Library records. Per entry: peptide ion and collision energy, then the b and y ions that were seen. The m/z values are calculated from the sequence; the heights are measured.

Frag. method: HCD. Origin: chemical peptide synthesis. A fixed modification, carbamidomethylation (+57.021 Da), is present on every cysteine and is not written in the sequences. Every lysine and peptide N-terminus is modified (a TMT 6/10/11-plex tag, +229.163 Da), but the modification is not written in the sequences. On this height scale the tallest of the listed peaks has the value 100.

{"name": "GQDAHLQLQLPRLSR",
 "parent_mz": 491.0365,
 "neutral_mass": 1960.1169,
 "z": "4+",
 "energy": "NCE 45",
 "productMz": [175.12, 262.15, 287.19, 314.70, 369.69, 371.24, 375.24, 415.25, 426.23, 435.27, 454.28, 490.26, 491.81, 530.28, 555.84, 601.31, 612.38, 628.39, 738.37, 741.47, 869.53, 982.62],
 "I": [14, 3, 8, 4, 14, 2, 5, 14, 4, 2, 3, 5, 5, 100, 9, 37, 16, 3, 4, 1, 1, 1],
 "ion": ["y1", "y2", "b1", "y5^2", "b5^2", "y6^2", "y3", "b2", "b6^2", "y7^2", "y11^3", "b7^2", "y8^2", "b3", "y9^2", "b4", "y10^2", "y5", "b5", "y6", "y7", "y8"]}

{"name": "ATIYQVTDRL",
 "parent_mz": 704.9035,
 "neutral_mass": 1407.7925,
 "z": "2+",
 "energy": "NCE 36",
 "productMz": [288.20, 301.21, 402.26, 403.23, 504.28, 515.34, 603.35, 639.36, 678.40, 731.40, 806.46, 894.47, 905.53, 1006.58, 1007.55, 1108.60, 1121.60],
 "I": [100, 45, 39, 3, 8, 51, 7, 35, 43, 9, 58, 24, 23, 7, 14, 25, 28],
 "ion": ["y2", "b1", "b2", "y3", "y4", "b3", "y5", "b9^2", "b4", "y6", "b5", "y7", "b6", "b7", "y8", "y9", "b8"]}

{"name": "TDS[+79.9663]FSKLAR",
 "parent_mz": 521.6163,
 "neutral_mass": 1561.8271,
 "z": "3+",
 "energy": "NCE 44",
 "productMz": [175.12, 246.16, 331.22, 358.75, 359.24, 402.27, 446.24, 475.80, 559.30, 1117.60],
 "I": [100, 11, 13, 6, 8, 12, 41, 15, 5, 4],
 "ion": ["y1", "y2", "b1", "y4^2", "y3", "y5^2", "b2", "y6^2", "y7^2", "y7"]}

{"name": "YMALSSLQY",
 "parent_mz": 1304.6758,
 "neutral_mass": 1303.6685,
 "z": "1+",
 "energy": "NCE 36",
 "productMz": [393.23, 524.27, 595.31, 708.40, 795.43, 882.46, 995.54, 1123.60],
 "I": [59, 82, 100, 51, 39, 22, 4, 5],
 "ion": ["b1", "b2", "b3", "b4", "b5", "b6", "b7", "b8"]}

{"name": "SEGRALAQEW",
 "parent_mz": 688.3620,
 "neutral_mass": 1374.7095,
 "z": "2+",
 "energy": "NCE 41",
 "productMz": [205.10, 317.20, 334.14, 365.71, 422.25, 446.24, 457.77, 503.27, 521.80, 586.32, 659.37, 730.40, 843.49, 873.46, 914.53, 930.48, 1042.58, 1059.52],
 "I": [95, 55, 14, 18, 27, 73, 36, 36, 68, 45, 27, 14, 23, 14, 45, 100, 14, 23],
 "ion": ["y1", "b1", "y2", "b5^2", "b6^2", "b2", "b7^2", "b3", "b8^2", "b9^2", "b4", "b5", "b6", "y7", "b7", "y8", "b8", "y9"]}

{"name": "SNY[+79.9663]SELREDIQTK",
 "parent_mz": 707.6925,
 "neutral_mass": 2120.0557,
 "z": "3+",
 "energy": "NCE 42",
 "productMz": [317.20, 376.28, 431.25, 477.32, 559.82, 580.27, 605.38, 616.36, 644.79, 674.27, 680.89, 702.31, 718.47, 724.40, 758.85, 761.31, 822.88, 833.49, 845.92, 890.35, 902.94, 962.54, 1003.43, 1403.60],
 "I": [36, 87, 43, 100, 13, 24, 74, 77, 14, 28, 4, 62, 73, 6, 5, 22, 7, 21, 3, 67, 5, 24, 17, 4],
 "ion": ["b1", "y1", "b2", "y2", "y7^2", "b7^2", "y3", "y8^2", "b8^2", "b3", "y9^2", "b9^2", "y4", "y10^2", "b10^2", "b4", "b11^2", "y5", "y11^2", "b5", "y12^2", "y6", "b6", "b9"]}

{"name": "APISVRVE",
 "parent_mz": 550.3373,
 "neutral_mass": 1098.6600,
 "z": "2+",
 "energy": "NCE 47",
 "productMz": [148.06, 247.13, 301.21, 398.26, 403.23, 427.28, 502.30, 511.34, 589.33, 598.38, 697.44, 702.41, 799.47],
 "I": [18, 17, 100, 23, 12, 21, 9, 55, 17, 69, 13, 10, 47],
 "ion": ["y1", "y2", "b1", "b2", "y3", "b6^2", "y4", "b3", "y5", "b4", "b5", "y6", "y7"]}

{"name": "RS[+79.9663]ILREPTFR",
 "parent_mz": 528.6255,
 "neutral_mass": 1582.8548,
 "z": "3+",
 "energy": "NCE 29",
 "productMz": [175.12, 193.64, 277.14, 322.19, 333.68, 386.27, 403.22, 459.76, 468.27, 516.30, 520.29, 532.79, 599.80, 631.84, 649.33, 705.38],
 "I": [100, 7, 27, 8, 5, 28, 14, 16, 23, 61, 99, 49, 14, 8, 35, 37],
 "ion": ["y1", "b1^2", "b2^2", "y2", "b3^2", "b1", "y6^2", "y7^2", "b5^2", "y8^2", "y4", "b6^2", "y9^2", "b8^2", "y5", "b9^2"]}

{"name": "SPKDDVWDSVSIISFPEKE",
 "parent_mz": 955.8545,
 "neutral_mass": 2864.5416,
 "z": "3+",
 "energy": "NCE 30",
 "productMz": [317.20, 366.21, 386.26, 439.74, 443.77, 501.29, 505.32, 550.82, 634.36, 643.86, 701.37, 731.41, 744.89, 794.42, 837.94, 878.48, 894.48, 951.02, 965.51, 994.54, 1001.57, 1068.07, 1078.60, 1100.64, 1191.68, 1278.71, 1464.81],
 "I": [9, 14, 2, 5, 31, 54, 13, 12, 4, 11, 67, 100, 31, 37, 55, 25, 33, 33, 48, 14, 2, 3, 24, 1, 5, 9, 2],
 "ion": ["b1", "y4^2", "b3^2", "y5^2", "b4^2", "b5^2", "y2", "b6^2", "y3", "b7^2", "b8^2", "y4", "b9^2", "b10^2", "b11^2", "y5", "b12^2", "b13^2", "y6", "b14^2", "b5", "b15^2", "y7", "b6", "y8", "y9", "y11"]}

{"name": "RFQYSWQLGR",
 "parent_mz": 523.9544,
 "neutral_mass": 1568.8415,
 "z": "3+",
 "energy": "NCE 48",
 "productMz": [175.12, 193.64, 232.14, 267.17, 331.20, 345.22, 386.27, 412.73, 456.25, 473.28, 533.34, 549.29, 613.32, 659.36, 661.40, 698.37, 746.39, 824.46, 909.46, 911.49, 1037.52, 1097.57, 1184.58],
 "I": [100, 39, 41, 6, 23, 50, 17, 15, 93, 53, 84, 12, 7, 34, 13, 2, 35, 4, 12, 13, 3, 4, 5],
 "ion": ["y1", "b1^2", "y2", "b2^2", "b3^2", "y3", "b1", "b4^2", "b5^2", "y4", "b2", "b6^2", "b7^2", "y5", "b3", "b9^2", "y6", "b4", "y7", "b5", "y8", "b6", "y9"]}

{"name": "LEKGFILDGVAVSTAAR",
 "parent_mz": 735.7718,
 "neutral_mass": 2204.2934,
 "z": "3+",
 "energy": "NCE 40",
 "productMz": [175.12, 246.16, 317.19, 343.25, 415.28, 418.24, 443.79, 472.30, 505.27, 517.33, 573.87, 604.34, 630.41, 675.38, 687.92, 716.43, 765.97, 774.45, 801.49, 829.55, 831.47, 851.02, 867.51, 886.58, 894.54, 932.03, 946.50, 1016.10, 1033.64, 1059.58, 1146.73, 1172.66, 1319.73, 1374.84, 1376.75, 1431.86],
 "I": [42, 4, 6, 22, 8, 6, 20, 17, 16, 68, 41, 12, 16, 26, 59, 64, 33, 6, 30, 2, 100, 4, 8, 3, 1, 7, 29, 6, 7, 27, 3, 11, 3, 3, 10, 2],
 "ion": ["y1", "y2", "y3", "b1", "b3^2", "y4", "b4^2", "b2", "y5", "b5^2", "b6^2", "y6", "b7^2", "y7", "b8^2", "b9^2", "b10^2", "y8", "b11^2", "b3", "y9", "b12^2", "y15^2", "b4", "b13^2", "y16^2", "y10", "b16^2", "b5", "y11", "b6", "y12", "y13", "b8", "y14", "b9"]}

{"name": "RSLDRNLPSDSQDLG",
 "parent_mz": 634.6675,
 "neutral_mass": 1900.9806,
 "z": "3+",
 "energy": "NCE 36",
 "productMz": [189.12, 351.21, 386.27, 429.26, 486.28, 542.82, 591.35, 634.87, 692.38, 701.41, 735.90, 799.93, 857.44],
 "I": [16, 13, 3, 6, 9, 10, 3, 14, 72, 14, 16, 16, 100],
 "ion": ["y2", "b4^2", "b1", "b5^2", "b6^2", "b7^2", "b8^2", "b9^2", "b10^2", "b4", "b11^2", "b12^2", "b13^2"]}